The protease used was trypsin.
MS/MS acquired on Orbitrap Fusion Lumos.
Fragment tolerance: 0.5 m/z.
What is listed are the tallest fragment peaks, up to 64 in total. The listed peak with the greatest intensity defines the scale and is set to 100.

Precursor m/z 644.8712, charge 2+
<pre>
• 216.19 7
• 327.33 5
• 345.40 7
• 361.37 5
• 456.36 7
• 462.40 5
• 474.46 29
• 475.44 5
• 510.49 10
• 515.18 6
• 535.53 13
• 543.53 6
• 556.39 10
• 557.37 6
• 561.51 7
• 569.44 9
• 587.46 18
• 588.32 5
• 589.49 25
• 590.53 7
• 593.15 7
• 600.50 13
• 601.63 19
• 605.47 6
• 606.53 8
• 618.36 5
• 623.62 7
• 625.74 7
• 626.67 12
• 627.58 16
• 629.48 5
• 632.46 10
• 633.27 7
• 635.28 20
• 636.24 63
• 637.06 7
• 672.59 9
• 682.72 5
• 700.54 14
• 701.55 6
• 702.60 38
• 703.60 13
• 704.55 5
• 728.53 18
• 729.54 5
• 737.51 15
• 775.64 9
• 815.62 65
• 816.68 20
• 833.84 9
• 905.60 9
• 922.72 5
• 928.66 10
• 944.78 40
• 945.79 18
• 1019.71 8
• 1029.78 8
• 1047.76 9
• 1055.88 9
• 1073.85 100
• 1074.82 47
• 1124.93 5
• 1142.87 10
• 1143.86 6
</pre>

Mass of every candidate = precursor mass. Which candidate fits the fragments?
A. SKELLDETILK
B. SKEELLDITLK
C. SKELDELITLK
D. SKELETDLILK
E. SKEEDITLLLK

B
b and y ions matched to peaks: 10 for A, 16 for B, 14 for C, 10 for D and 14 for E.

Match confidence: very high
Explained peaks: 216.19 is b2, 327.33 is b3-H2O, 345.40 is b3, 361.37 is y3, 456.36 is b4-H2O, 474.46 is y4 or b4, 569.44 is b5-H2O, 587.46 is b5, 588.32 is b5 13C, 589.49 is y5, 590.53 is y5 13C, 601.63 is y10^2+, 636.24 is p-H2O^2+, 700.54 is b6, 701.55 is b6 13C, 702.60 is y6, 703.60 is y6 13C, 815.62 is y7, 816.68 is y7 13C, 928.66 is b8, 944.78 is y8, 945.79 is y8 13C, 1029.78 is b9, 1073.85 is y9, 1074.82 is y9 13C, 1142.87 is b10, 1143.86 is b10 13C